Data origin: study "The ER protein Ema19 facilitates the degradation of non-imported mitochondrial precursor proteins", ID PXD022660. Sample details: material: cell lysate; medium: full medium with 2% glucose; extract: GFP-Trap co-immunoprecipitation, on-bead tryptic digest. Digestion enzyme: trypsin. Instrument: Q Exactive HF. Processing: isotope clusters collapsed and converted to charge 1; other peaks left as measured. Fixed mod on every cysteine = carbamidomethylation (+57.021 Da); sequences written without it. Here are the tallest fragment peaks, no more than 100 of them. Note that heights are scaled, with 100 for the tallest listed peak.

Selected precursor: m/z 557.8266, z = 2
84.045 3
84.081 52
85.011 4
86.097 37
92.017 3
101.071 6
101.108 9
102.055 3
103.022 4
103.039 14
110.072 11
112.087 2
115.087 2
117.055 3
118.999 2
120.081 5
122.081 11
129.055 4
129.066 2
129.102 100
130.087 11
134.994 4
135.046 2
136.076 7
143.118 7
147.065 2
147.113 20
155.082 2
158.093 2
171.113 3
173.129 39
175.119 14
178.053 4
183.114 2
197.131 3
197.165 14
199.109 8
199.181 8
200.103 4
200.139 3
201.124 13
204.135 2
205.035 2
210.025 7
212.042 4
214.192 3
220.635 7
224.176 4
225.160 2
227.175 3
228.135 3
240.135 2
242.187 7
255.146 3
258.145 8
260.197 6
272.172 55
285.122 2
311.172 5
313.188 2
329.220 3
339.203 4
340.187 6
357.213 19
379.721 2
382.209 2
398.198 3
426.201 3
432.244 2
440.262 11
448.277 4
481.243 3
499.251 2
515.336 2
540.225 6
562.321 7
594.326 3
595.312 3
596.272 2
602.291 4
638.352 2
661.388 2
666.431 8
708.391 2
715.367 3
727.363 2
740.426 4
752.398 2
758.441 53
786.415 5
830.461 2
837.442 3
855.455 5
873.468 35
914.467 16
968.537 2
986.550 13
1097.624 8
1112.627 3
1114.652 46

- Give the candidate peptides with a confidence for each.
  KIDPVNSTLK
Chance of being right: 0.99
Alternative assignments: none

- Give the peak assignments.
  147.113 → y1+
260.197 → y2+
448.277 → y4+
562.321 → y5+
661.388 → y6+
758.441 → y7+
379.721 → y7++
873.468 → y8+
986.550 → y9+
242.187 → b2+
357.213 → b3+
855.455 → b8+
968.537 → b9+
129.102 → y1-H2O+
130.087 → y1-NH3+
740.426 → y7-H2O+
224.176 → b2-H2O+
225.160 → b2-NH3+
339.203 → b3-H2O+
340.187 → b3-NH3+
837.442 → b8-H2O+
101.108 → a1+
214.192 → a2+
329.220 → a3+
1114.652 → precursor+
311.172 → int(PVN)
426.201 → int(DPVN)
499.251 → int(PVNST)
84.081 → imm. K-NH3
86.097 → imm. L/I

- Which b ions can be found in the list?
  b2, b3, b8 and b9.